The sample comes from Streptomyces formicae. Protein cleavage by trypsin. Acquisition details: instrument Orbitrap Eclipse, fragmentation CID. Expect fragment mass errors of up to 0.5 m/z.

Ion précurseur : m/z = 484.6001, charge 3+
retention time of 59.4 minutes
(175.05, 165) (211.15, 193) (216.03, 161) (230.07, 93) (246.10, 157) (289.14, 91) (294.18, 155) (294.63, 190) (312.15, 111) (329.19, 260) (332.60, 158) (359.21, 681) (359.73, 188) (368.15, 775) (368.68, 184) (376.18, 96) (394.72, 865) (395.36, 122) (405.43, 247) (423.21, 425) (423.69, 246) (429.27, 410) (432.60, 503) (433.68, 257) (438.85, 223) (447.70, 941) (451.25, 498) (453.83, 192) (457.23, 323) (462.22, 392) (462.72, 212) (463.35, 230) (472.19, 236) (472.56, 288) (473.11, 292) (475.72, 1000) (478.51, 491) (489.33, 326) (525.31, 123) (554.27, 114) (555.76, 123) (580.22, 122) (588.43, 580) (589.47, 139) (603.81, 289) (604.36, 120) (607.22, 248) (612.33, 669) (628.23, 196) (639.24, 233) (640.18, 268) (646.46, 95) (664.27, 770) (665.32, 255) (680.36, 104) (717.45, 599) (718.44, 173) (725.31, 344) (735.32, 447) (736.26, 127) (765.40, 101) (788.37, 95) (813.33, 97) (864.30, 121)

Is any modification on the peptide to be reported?
Yes, the peptide bears a TMTpro tag on the N-terminus and oxidation on M7.

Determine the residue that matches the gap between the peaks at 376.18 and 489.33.
Gap: 113.15 | Match: leucine or isoleucine (L/I) | Residue mass: 113.08

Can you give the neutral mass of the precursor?
It is 1450.778 Da, since (m/z − 1.00728) × 3 gives that value.

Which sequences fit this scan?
{"[+304.2071]-ALVEAGM[+15.9949]DVAR": "99%"}

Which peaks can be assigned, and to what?
| m/z | ion |
|---|---|
| 394.72 | b5(2+) |
| 368.15 | y7(2+) |
| 664.27 | y6 |
| 717.45 | b4 |
| 588.43 | b3 |
| 432.60 | y8(2+) |
| 478.51 | precursor-H2O(3+) |
| 735.32 | y7 |
| 423.21 | b6(2+) |
| 489.33 | b2 |
| 603.81 | b9(2+) |
| 665.32 | y6 isotope |
| 607.22 | y5 |
| 639.24 | b10(2+) |
| 718.44 | b4 isotope |
| 175.05 | y1 |
| 332.60 | y6(2+) |
| 246.10 | y2 |
| 589.47 | b3 isotope |
| 736.26 | y7 isotope |
| 864.30 | y8 |
| 554.27 | b8(2+) |
| 376.18 | b1 |

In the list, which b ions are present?
b1, b2, b3, b4, b5, b6, b8, b9 and b10.

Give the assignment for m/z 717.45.
m/z 717.45, ion b4, the first 4 residues (ALVE), charge 1+.